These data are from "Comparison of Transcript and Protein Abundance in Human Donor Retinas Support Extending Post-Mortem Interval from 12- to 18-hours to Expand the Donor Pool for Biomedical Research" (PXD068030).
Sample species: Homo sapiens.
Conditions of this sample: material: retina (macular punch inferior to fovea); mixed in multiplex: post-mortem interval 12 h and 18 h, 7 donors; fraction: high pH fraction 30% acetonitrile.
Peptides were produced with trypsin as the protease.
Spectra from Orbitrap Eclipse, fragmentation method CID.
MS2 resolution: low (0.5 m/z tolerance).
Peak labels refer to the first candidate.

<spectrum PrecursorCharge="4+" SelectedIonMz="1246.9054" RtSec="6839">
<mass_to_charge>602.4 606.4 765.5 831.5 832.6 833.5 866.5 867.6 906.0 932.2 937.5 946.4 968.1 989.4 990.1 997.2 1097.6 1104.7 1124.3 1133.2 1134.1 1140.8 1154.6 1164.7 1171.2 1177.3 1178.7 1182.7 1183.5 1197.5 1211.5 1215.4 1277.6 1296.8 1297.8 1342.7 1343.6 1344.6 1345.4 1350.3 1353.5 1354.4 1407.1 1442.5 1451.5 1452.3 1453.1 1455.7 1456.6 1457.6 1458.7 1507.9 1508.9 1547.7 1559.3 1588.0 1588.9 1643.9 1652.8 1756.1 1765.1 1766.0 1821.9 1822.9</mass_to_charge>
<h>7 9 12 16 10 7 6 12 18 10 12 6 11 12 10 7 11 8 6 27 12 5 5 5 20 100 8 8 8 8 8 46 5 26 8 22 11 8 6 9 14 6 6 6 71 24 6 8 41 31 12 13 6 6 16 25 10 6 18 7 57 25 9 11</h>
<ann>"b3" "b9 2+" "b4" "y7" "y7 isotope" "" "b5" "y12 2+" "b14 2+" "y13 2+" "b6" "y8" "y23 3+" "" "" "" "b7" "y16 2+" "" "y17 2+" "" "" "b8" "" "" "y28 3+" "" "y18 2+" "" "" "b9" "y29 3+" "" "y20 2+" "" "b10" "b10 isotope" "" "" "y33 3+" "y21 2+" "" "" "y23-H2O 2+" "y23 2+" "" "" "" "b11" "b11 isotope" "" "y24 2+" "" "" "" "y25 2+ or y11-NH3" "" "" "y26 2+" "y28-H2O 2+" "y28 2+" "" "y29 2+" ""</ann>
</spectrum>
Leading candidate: [TMTpro]-LALYTAC[Carbamidomethyl]GGMNPQEC[Carbamidomethyl]LPVILDVGTEN[Deamidated]EELLK[TMTpro]DPLYIGLR (strong)
Theoretical neutral mass: 4983.5933 Da; Share of listed intensity explained: 72%; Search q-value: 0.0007; From protein: NADP-dependent malic enzyme (ME1, P48163); Protein positions: 174-212